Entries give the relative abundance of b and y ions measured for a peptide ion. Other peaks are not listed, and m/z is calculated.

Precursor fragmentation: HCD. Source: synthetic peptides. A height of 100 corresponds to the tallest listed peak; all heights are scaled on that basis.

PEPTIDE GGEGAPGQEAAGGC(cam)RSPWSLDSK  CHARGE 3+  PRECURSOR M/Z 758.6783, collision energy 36
115.0502	19	b(2)
147.1128	30	y(1)
234.1448	100	y(2)
244.0928	43	b(3)
301.1143	20	b(4)
349.1718	39	y(3)
372.1514	11	b(5)
462.2558	9	y(4)
549.2878	31	y(5)
675.3170	8	y(12)^2
710.8355	13	y(13)^2
735.3672	10	y(6)
746.3541	31	y(14)^2
810.8754	17	y(15)^2
832.4199	20	y(7)
874.9047	17	y(16)^2
903.4154	48	y(17)^2
919.4520	7	y(8)
951.9418	92	y(18)^2
1292.6052	13	y(11)
1349.6267	22	y(12)
1420.6638	23	y(13)
1491.7009	17	y(14)

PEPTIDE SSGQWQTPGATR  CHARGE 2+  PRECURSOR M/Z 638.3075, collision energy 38
175.0713	29	b(2)
175.1190	17	y(1)
276.1666	6	y(2)
360.1514	12	b(4)
404.2252	9	y(4)
501.2780	100	y(5)
546.2307	4	b(5)
602.3256	60	y(6)
730.3842	76	y(7)
916.4636	74	y(8)
1101.5436	4	y(10)

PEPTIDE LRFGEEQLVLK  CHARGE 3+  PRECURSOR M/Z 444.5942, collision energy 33
147.1128	68	y(1)
209.1341	1	b(3)^2
236.6783	2	y(4)^2
237.6448	1	b(4)^2
260.1969	100	y(2)
270.1924	41	b(2)
302.1661	6	b(5)^2
359.2653	47	y(3)
366.6874	6	b(6)^2
417.2609	7	b(3)
430.7167	3	b(7)^2
458.2609	1	y(8)^2
472.3493	55	y(4)
474.2823	51	b(4)
487.2587	1	b(8)^2
600.4079	17	y(5)
603.3250	100	b(5)
609.8457	2	y(10)^2
729.4505	8	y(6)
732.3675	42	b(6)
858.4931	1	y(7)
860.4261	25	b(7)
915.5146	1	y(8)
973.5101	6	b(8)
1072.5786	2	b(9)

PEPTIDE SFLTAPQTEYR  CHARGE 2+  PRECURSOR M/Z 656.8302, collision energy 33
175.1190	6	y(1)
235.1077	52	b(2)
338.1823	10	y(2)
348.1918	10	b(3)
348.6692	1	y(5)^2
397.1956	19	y(6)^2
432.7141	4	y(7)^2
449.2395	6	b(4)
467.2249	2	y(3)
483.2380	1	y(8)^2
520.2766	2	b(5)
539.7800	1	y(9)^2
568.2725	5	y(4)
696.3311	3	y(5)
793.3839	100	y(6)
864.4210	31	y(7)
965.4687	47	y(8)
1078.5527	14	y(9)

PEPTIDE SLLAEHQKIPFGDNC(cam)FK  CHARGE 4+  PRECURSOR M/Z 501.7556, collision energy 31
147.1128	8	y(1)
201.1234	43	b(2)
294.1812	6	y(2)
314.2074	4	b(3)
444.1895	1	y(7)^2
454.2119	7	y(3)
492.7158	100	y(8)^2
497.5785	14	y(12)^3
540.5927	5	y(13)^3
549.2579	6	y(9)^2
564.2717	26	y(14)^3
568.2548	20	y(4)
601.9664	73	y(15)^3
613.3054	3	y(10)^2
639.6611	3	y(16)^3
677.3347	4	y(11)^2
683.2817	9	y(5)
740.3032	63	y(6)
745.8641	12	y(12)^2
810.3854	5	y(13)^2
845.9039	9	y(14)^2
887.3716	33	y(7)
902.4460	1	y(15)^2
907.4996	1	b(8)
984.4244	82	y(8)
1020.5837	1	b(9)
1097.5084	3	y(9)
1225.6034	2	y(10)

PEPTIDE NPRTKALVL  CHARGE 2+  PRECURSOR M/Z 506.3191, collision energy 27
132.1019	5	y(1)
231.1703	31	y(2)
334.6956	4	b(6)^2
344.2544	1	y(3)
368.2041	5	b(3)
391.2376	35	b(7)^2
400.7713	1	y(7)^2
440.7718	100	b(8)^2
449.2976	3	y(8)^2
469.2518	4	b(4)
597.3467	17	b(5)
668.3839	21	b(6)
781.4679	51	b(7)
880.5363	6	b(8)

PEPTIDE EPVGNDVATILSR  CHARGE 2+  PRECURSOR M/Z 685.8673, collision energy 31
175.1190	12	y(1)
227.1026	7	b(2)
262.1510	26	y(2)
326.1711	2	b(3)
375.2350	35	y(3)
383.1925	2	b(4)
488.3191	24	y(4)
572.8196	1	y(11)^2
589.3668	43	y(5)
612.2624	1	b(6)
621.3461	16	y(12)^2
660.4039	100	y(6)
711.3308	1	b(7)
759.4723	48	y(7)
874.4993	50	y(8)
988.5422	23	y(9)
1045.5636	80	y(10)
1109.5837	1	b(11)
1144.6321	25	y(11)

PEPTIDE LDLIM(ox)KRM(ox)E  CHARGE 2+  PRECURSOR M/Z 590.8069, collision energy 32
148.0604	13	y(1)
229.1183	60	b(2)
342.2024	100	b(3)
420.2093	24	y(6)^2
443.7626	19	b(7)^2
451.1969	24	y(3)
455.2864	8	b(4)
476.7513	86	y(7)^2
517.2803	7	b(8)^2
534.2648	58	y(8)^2
579.2919	37	y(4)
726.3273	71	y(5)
839.4114	39	y(6)
952.4954	14	y(7)
1067.5223	10	y(8)